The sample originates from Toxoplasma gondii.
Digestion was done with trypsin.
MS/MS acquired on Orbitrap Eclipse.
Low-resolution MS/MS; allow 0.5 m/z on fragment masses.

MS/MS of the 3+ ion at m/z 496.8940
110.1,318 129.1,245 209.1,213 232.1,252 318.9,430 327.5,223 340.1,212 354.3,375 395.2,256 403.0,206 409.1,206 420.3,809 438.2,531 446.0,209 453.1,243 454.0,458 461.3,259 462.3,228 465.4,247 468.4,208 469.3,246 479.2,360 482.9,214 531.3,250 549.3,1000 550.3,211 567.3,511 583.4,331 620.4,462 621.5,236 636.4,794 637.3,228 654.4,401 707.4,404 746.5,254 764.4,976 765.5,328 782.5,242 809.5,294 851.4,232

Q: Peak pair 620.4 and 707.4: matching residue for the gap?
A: The gap comes to 87.0. The residue that fits is serine (S), residue mass 87.0.

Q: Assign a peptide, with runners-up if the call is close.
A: HAGTAESAGSAESASR (99%)

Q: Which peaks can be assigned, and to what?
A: y5 (549.3); y8 (764.4); y4 (420.3); b5 (438.2); b6 (567.3); y6 (620.4); y7 (707.4); b7 (654.4); y7++ or b8-H2O++ (354.3); y8 isotope (765.5); immonium H (110.1); y5-H2O (531.3); b9 (782.5); y6 isotope (621.5); b10-H2O (851.4); b2 (209.1); y5 isotope (550.3)